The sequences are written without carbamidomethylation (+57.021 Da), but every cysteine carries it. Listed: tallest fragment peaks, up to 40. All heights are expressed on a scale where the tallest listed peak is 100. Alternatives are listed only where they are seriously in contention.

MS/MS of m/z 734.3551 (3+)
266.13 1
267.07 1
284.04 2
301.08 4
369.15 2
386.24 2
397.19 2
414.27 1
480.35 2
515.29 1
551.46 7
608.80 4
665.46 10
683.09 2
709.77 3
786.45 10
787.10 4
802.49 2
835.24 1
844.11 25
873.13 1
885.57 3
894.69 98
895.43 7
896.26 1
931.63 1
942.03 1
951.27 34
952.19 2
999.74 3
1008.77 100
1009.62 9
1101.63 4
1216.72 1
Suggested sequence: GQDITDE[+14.0157]VLDGLEHGQWFK - 50% / GQDITDEVLD[+14.0157]GLEHGQWFK - 25% / GQDITD[+14.0157]EVLDGLEHGQWFK - 10% / other - 15%
The doubt is over which residue is modified.
Assigned peaks, assuming the first: 480.35 = y3, 665.46 = y5, 802.49 = y6, 1101.63 = y9, 551.46 = y9++, 1216.72 = y10, 608.80 = y10++, 786.45 = y13++, 844.11 = y14++, 894.69 = y15++, 951.27 = y16++, 1008.77 = y17++, 301.08 = b3, 414.27 = b4, 515.29 = b5, 885.57 = y15-H2O++, 999.74 = y17-H2O++

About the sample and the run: Peptides were generated by digestion with trypsin. Expect fragment mass errors of up to 0.5 m/z.